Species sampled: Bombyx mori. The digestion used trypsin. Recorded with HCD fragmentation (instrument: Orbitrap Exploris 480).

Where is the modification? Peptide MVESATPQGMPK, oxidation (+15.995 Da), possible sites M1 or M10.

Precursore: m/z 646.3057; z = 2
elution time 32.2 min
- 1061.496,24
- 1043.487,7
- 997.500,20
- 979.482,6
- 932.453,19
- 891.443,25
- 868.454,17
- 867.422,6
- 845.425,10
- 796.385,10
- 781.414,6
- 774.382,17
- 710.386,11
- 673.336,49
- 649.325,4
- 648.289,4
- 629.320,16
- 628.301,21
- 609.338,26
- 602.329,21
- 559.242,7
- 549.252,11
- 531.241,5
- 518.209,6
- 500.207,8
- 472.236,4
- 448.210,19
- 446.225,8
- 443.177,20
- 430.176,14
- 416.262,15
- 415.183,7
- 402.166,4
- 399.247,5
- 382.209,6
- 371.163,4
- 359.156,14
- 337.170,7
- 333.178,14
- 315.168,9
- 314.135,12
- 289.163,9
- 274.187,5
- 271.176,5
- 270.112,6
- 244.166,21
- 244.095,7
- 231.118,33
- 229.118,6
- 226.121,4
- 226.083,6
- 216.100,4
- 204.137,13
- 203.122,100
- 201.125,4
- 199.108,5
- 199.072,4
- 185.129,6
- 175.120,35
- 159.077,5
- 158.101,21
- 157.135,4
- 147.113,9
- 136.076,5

The modification is assigned to M10: MVESATPQGM(+15.99)PK. It is M10, and not M1, that fits b2+ at 231.118, y6+ at 673.336 and y10+ at 1061.496.

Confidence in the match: 99%
Marked peaks: a2+ (203.12); y6+ (673.34); b2+ (231.12); y6-CH4SO+ (609.34); y10+ (1061.50); y2+ (244.17); y10-CH4SO+ (997.50); y9+ (932.45); y7+ (774.38); y9-CH4SO+ (868.45); internal-PQGM(+15.99) (430.18); y7-CH4SO+ (710.39); y8+ (845.43); y1+ (147.11); y10-H2O+ (1043.49); y6++ (337.17)